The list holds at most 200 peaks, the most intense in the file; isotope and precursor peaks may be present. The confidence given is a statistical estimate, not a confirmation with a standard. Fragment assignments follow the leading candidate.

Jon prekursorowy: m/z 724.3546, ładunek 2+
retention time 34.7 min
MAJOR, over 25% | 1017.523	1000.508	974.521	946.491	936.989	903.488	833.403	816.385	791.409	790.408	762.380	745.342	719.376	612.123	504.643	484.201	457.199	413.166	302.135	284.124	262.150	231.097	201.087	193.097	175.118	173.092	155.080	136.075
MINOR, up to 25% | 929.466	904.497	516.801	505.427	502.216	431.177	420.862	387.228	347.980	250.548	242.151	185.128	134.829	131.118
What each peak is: 175.118 [y1], 262.150 [y2], 762.380 [y6], 833.403 [y7], 946.491 [y8], 1017.523 [y9], 201.087 [b2], 302.135 [b3], 431.177 [b4], 502.216 [b5], 745.342 [y6-NH3], 816.385 [y7-NH3], 929.466 [y8-NH3], 1000.508 [y9-NH3], 284.124 [b3-H2O], 413.166 [b4-H2O], 484.201 [b5-H2O], 173.092 [a2], 185.128 [int. AI], 231.097 [int. ET]
Candidate sequences:
1. AETEAIAAEK[Carbamyl]ESR (85%)
Modifications: carbamylation on K10; Monoisotopic mass: 1446.6951 Da; Mass error: -0.3 ppm; Explained intensity: 56%; Bonds covered: 8 of 12; Order taken from the database: A1-E2, A8-E11

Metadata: Digested with trypsin.